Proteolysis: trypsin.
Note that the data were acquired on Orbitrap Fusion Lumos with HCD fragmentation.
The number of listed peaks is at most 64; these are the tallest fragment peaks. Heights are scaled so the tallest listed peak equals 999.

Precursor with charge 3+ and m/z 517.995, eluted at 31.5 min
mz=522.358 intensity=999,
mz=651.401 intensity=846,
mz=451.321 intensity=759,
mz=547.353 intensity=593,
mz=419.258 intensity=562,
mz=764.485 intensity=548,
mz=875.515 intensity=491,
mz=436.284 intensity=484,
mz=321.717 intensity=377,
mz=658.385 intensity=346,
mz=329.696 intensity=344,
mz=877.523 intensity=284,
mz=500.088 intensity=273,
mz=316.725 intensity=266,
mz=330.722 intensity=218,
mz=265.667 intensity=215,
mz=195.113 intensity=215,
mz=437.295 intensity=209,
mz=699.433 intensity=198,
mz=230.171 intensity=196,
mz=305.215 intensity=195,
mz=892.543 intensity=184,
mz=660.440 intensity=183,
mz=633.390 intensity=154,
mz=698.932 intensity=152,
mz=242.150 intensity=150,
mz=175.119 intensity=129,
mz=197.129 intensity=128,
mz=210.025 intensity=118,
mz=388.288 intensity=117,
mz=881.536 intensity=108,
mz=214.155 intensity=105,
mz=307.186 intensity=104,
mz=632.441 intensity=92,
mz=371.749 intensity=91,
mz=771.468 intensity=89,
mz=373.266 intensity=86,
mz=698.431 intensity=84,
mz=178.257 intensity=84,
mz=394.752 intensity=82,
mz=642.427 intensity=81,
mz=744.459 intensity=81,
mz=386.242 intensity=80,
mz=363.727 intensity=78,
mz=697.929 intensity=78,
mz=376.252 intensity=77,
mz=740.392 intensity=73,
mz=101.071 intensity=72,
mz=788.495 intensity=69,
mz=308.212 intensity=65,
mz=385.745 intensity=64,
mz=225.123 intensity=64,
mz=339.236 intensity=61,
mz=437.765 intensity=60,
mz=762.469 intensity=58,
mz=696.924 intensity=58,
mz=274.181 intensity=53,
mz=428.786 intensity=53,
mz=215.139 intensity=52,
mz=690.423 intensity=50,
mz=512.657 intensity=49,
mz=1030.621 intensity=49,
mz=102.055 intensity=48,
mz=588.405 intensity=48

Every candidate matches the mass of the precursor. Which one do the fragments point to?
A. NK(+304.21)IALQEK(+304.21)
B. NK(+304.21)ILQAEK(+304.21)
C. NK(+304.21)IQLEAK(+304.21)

C, namely NK(+304.21)IQLEAK(+304.21). Per candidate, the matched b and y ions number 6 for A, 7 for B and 12 for C.

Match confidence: near certain
Marked peaks:
m/z 101.071: imm Q
m/z 102.055: imm E
m/z 214.155: int IQ-CO
m/z 242.150: int IQ
m/z 265.667: b2-NH3++
m/z 274.181: b2++
m/z 305.215: whole tag
m/z 321.717: b3-H2O++
m/z 330.722: b3++
m/z 385.745: b4-H2O++
m/z 386.242: b4-NH3++
m/z 394.752: b4++
m/z 437.765: y5-H2O++
m/z 451.321: y1
m/z 522.358: y2
m/z 547.353: b2
m/z 632.441: a3
m/z 633.390: y3-H2O
m/z 642.427: b3-H2O
m/z 651.401: y3
m/z 660.440: b3
m/z 764.485: y4
m/z 771.468: b4-NH3
m/z 788.495: b4
m/z 875.515: y5-NH3
m/z 892.543: y5
m/z 1030.621: b6